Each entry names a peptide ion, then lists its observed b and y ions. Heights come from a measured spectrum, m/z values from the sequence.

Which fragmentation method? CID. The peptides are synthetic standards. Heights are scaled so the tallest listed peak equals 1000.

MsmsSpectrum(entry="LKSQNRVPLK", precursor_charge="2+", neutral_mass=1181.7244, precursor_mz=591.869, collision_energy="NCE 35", peaks={242.186: (163, "b2"), 260.197: (41, "y2"), 357.250: (694, "y3"), 456.318: (102, "y4"), 457.277: (122, "b4"), 462.275: (163, "b8(2+)"), 471.280: (367, "y8(2+)"), 518.817: (1000, "b9(2+)"), 535.327: (306, "y9(2+)"), 571.320: (102, "b5"), 612.419: (61, "y5"), 726.462: (184, "y6"), 727.421: (184, "b6"), 826.489: (755, "b7"), 854.521: (245, "y7"), 923.542: (143, "b8"), 941.553: (816, "y8"), 1036.626: (347, "b9")})

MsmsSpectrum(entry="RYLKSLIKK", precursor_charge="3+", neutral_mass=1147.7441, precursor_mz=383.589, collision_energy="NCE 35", peaks={147.113: (158, "y1"), 281.179: (53, "b4(2+)"), 294.708: (474, "y5(2+)"), 324.695: (158, "b5(2+)"), 388.292: (105, "y3"), 433.256: (474, "b3"), 437.779: (53, "b7(2+)"), 501.376: (1000, "y4"), 561.351: (631, "b4"), 588.408: (316, "y5"), 874.551: (105, "b7")})

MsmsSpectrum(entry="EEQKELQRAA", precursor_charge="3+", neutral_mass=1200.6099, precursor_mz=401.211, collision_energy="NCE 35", peaks={161.092: (10, "y2"), 223.130: (70, "y4(2+)"), 258.127: (10, "b4(2+)"), 259.092: (20, "b2"), 279.672: (100, "y5(2+)"), 317.193: (150, "y3"), 322.648: (30, "b5(2+)"), 344.193: (50, "y6(2+)"), 379.190: (30, "b6(2+)"), 387.151: (20, "b3"), 408.240: (470, "y7(2+)"), 445.252: (1000, "y4"), 472.270: (250, "y8(2+)"), 536.791: (10, "y9(2+)"), 556.788: (20, "b9(2+)"), 558.336: (80, "y5"), 687.378: (20, "y6")})

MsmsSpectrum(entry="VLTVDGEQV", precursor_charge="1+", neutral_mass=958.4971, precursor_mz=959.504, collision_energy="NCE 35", peaks={413.276: (22, "b4"), 432.209: (33, "y4"), 528.303: (256, "b5"), 547.236: (233, "y5"), 585.324: (11, "b6"), 646.304: (156, "y6"), 714.367: (355, "b7"), 747.352: (544, "y7"), 842.425: (1000, "b8"), 860.436: (89, "y8")})

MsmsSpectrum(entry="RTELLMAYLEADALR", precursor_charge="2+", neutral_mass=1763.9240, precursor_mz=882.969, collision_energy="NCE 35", peaks={359.240: (626, "y3"), 387.199: (88, "b3"), 408.226: (22, "b7(2+)"), 474.267: (33, "y4"), 489.758: (22, "b8(2+)"), 500.283: (44, "b4"), 545.304: (308, "y5"), 546.299: (77, "b9(2+)"), 613.367: (77, "b5"), 674.347: (66, "y6"), 689.874: (154, "y12(2+)"), 703.853: (22, "b12(2+)"), 739.371: (22, "b13(2+)"), 744.407: (121, "b6"), 754.395: (11, "y13(2+)"), 787.431: (77, "y7"), 815.444: (187, "b7"), 950.494: (110, "y8"), 978.508: (176, "b8"), 1021.531: (154, "y9"), 1091.592: (154, "b9"), 1152.572: (143, "y10"), 1220.634: (439, "b10"), 1265.656: (99, "y11"), 1291.672: (66, "b11"), 1378.740: (242, "y12"), 1406.698: (1000, "b12"), 1477.736: (99, "b13"), 1507.782: (55, "y13"), 1590.820: (187, "b14"), 1608.830: (132, "y14")})

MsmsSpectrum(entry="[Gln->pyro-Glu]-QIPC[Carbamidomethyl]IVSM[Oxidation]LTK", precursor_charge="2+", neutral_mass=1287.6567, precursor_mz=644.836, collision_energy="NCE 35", peaks={482.207: (10, "b4"), 508.280: (50, "y4"), 532.778: (1000, "y9(2+)"), 595.312: (160, "y5"), 694.380: (140, "y6"), 807.464: (20, "y7"), 1041.511: (20, "b9"), 1142.558: (30, "b10")})